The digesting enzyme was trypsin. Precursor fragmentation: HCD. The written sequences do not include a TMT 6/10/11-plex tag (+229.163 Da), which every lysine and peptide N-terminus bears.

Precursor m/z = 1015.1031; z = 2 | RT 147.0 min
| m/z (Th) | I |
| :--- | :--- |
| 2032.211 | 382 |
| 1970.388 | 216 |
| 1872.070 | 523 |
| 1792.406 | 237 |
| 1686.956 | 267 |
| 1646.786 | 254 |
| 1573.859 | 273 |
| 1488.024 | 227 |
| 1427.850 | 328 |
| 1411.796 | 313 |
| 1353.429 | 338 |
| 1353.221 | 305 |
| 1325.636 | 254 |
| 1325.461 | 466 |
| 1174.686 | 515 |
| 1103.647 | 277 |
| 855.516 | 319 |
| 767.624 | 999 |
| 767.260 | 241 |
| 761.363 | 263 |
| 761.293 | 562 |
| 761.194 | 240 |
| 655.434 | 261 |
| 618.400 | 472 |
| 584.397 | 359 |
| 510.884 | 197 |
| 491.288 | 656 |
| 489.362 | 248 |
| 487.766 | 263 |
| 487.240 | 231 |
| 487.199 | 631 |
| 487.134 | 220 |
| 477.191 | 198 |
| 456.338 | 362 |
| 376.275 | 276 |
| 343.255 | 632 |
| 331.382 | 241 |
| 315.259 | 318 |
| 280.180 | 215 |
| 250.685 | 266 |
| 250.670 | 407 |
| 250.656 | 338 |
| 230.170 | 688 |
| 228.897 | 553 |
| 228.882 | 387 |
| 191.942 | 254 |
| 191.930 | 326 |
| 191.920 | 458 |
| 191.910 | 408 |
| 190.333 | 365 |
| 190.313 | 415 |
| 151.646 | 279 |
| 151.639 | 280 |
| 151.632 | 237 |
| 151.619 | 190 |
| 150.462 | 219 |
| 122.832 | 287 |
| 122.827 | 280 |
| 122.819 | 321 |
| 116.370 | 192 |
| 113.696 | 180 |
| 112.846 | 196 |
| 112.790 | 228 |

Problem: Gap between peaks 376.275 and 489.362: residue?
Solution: The gap equals 113.087 and corresponds to leucine or isoleucine (L/I), which has a residue mass of 113.084.

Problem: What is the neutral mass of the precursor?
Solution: That works out to 2028.192 Da: (m/z − 1.00728) × 2.

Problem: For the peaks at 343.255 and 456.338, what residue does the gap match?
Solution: A difference of 113.083 is observed; it matches leucine or isoleucine (L/I), residue mass 113.084.

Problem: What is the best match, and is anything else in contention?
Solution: IIGAAAEAGLSLDELK - 0.99

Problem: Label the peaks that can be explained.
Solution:
cleaved tag 230.170
a1+ 315.259
b1+ 343.255
y1+ 376.275
b2+ 456.338
y2+ 489.362
b4+ 584.397
y3+ 618.400
b5+ 655.434
b7+ 855.516
y8+ 1103.647
y9+ 1174.686
b13+ 1411.796
y14+ 1573.859
y15+ 1686.956

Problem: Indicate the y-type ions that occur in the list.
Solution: y1, y2, y3, y8, y9, y14 and y15.